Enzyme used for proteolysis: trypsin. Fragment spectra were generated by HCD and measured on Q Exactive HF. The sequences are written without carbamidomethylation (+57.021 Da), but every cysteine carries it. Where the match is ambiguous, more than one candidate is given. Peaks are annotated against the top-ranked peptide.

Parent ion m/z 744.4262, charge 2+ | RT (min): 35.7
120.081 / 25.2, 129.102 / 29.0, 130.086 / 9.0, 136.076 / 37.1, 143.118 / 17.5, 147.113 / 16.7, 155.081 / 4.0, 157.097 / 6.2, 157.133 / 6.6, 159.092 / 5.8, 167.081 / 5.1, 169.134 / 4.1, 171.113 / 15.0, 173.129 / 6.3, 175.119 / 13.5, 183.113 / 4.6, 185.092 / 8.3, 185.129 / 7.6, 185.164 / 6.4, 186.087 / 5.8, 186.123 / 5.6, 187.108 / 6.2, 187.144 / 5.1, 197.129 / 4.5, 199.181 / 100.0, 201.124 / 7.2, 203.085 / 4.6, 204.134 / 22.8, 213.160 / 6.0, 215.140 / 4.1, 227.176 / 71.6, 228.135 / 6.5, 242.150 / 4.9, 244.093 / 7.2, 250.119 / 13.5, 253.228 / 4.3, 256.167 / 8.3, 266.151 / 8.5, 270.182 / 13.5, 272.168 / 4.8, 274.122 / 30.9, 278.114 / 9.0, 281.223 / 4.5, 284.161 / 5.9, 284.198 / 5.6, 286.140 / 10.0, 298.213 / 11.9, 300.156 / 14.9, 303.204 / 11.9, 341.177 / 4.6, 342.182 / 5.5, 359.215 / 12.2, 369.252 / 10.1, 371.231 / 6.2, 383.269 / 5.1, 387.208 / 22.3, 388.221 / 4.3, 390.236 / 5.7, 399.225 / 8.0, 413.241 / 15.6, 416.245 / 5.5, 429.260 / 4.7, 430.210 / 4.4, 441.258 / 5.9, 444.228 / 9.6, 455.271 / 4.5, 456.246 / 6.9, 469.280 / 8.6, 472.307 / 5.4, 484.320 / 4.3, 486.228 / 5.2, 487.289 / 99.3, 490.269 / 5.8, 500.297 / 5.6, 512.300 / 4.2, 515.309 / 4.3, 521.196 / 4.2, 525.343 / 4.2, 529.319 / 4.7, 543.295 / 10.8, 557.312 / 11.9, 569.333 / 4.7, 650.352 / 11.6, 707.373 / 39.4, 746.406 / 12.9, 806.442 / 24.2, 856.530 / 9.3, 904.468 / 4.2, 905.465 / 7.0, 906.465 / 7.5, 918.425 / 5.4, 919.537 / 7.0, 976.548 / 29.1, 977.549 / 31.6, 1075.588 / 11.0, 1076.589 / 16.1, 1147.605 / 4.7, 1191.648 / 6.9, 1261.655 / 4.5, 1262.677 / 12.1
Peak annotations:
| m/z | ion |
|---|---|
| 147.113 | y1 +K |
| 204.134 | y2 +G |
| 303.204 | y3 +V |
| 390.236 | y4 +S |
| 487.289 | y5 +P |
| 650.352 | y6 +Y |
| 707.373 | y7 +G |
| 806.442 | y8 +V |
| 976.548 | y10 +GL |
| 227.176 | b2 +LL |
| 298.213 | b3 +A |
| 413.241 | b4 +D |
| 569.333 | b6 +VG |
| 129.102 | y1-18 |
| 130.086 | y1-17 |
| 186.123 | y2-18 |
| 187.108 | y2-17 |
| 469.280 | y5-18 |
| 199.181 | a2 |
| 143.118 | internal GL-28 |
| 157.097 | internal VG |
| 157.133 | internal LA-28 |
| 167.081 | internal PS-18 |
| 171.113 | internal GL |
| 185.092 | internal PS |
| 185.129 | internal LA |
| 185.164 | internal LV-28 |
| 213.160 | internal LV |
| 266.151 | internal PSV-18 |
| 270.182 | internal VGL |
| 284.161 | internal PSV |
| 286.140 | internal ADV |
| 300.156 | internal LAD |
| 369.252 | internal VGLV |
| 399.225 | internal LADV |
| 136.076 | imm. Y |
| 977.549 | y10 iso1 |
Matches: {"LLADVGLVGYPSVGK": 0.99}
PTMs: none; Molecular formula: C69H114N16O20; Theoretical neutral mass: 1486.8395 Da; Precursor mass error: -1.1 ppm; Bond coverage: 13 of 14; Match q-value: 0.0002; Observed mass: 1486.838 Da